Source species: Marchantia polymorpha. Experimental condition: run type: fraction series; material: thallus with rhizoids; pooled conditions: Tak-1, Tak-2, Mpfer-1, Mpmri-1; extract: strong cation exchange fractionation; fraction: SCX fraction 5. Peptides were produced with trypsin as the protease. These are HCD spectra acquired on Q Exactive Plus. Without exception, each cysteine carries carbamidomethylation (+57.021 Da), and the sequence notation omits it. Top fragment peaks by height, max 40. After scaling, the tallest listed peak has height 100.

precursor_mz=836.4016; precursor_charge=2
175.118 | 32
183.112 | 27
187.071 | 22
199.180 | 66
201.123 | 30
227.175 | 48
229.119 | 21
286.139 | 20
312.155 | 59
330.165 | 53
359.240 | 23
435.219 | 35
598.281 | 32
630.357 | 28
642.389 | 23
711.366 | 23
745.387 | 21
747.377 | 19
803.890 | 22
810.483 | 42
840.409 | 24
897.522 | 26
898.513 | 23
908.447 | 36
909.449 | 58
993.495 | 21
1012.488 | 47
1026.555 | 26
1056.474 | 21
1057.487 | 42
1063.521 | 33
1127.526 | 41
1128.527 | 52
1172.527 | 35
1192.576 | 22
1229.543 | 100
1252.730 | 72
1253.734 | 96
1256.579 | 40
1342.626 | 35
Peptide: LSELGCTAELYGSGSK
Certainty: high
Chemical formula: C70H114N18O27S
Error: +3.9 ppm
Explained intensity: 33%
Protein: L-ascorbate peroxidase (AXG93_4773s1240, A0A176WKK7)
Position in protein: 313-328
Order not shown by the fragments: L1-S2, T7-A8, G12-K16
Peak assignments: 183.112 b2-H2O, 201.123 b2, 312.155 b3-H2O, 330.165 b3, 435.219 y5, 598.281 y6, 711.366 y7, 840.409 y8, 1012.488 y10, 1172.527 y11, 1229.543 y12, 1342.626 y13